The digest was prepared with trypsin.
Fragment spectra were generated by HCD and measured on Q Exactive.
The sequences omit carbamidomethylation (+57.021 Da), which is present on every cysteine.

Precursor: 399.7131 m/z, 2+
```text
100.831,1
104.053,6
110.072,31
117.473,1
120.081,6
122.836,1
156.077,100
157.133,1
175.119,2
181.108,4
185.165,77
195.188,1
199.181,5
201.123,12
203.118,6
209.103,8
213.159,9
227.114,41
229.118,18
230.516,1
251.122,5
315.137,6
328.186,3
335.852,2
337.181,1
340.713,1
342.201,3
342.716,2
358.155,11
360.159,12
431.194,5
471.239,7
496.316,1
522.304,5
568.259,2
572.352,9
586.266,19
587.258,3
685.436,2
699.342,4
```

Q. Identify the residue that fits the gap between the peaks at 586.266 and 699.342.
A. Delta = 113.076; match: leucine or isoleucine (L/I) (residue mass 113.084).

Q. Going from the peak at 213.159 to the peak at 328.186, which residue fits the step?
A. Gap: 115.027 | Match: aspartate (D) | Residue mass: 115.027

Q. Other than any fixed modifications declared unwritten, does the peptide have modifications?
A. The answer is no.

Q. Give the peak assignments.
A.
104.053 → imm. M
110.072 → imm. H
156.077 → y1
185.165 → a2
201.123 → int ID-CO
209.103 → y2-H2O
213.159 → b2
227.114 → y2
229.118 → int ID
328.186 → b3
342.201 → int IDL
358.155 → y3
360.159 → int DLM
431.194 → int DLMA
471.239 → y4
568.259 → y5-H2O
586.266 → y5
699.342 → y6

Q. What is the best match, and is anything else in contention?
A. VIDLMAH, 0.99